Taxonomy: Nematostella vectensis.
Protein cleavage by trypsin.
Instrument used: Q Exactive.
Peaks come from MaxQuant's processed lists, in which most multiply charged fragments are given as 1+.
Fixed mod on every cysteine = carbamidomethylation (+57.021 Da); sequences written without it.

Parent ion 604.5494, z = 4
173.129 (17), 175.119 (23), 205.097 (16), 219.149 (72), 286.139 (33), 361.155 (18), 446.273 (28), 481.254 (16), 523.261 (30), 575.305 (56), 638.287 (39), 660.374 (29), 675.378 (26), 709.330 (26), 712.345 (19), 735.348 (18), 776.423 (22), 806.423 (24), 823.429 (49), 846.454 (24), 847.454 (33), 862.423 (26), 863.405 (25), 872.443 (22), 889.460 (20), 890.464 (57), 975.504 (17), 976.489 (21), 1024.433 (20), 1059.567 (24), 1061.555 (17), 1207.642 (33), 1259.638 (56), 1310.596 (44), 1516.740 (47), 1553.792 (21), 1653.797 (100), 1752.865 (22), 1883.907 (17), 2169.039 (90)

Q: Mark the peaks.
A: 175.12 is y1 +R | 446.27 is y4 +TAV | 660.37 is y6 +VD | 823.43 is y7 +Y | 1259.64 is y11 | 1516.74 is y14 +AGE | 1653.80 is y15 +H | 1752.87 is y16 +V | 1883.91 is y17 +M | 2169.04 is y20 +DGL | 219.15 is a2 | 286.14 is int(DGL)

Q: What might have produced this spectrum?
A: FVDGLMVHAGEPTTHYVDTAVR
Confidence in the match: 99%
Not ruled out: none

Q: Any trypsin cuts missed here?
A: Zero missed sites.

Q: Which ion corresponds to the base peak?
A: m/z: 1653.797 | Ion: y15 | Description: the last 15 residues (HAGEPTTHYVDTAVR), charge 1+

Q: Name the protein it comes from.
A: 40S ribosomal protein S3 (NEMVEDRAFT_v1g158071, A7RFX1), residues 152 to 173.

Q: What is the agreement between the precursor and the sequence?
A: Error in ppm: -0.2 (calculated m/z 604.5495).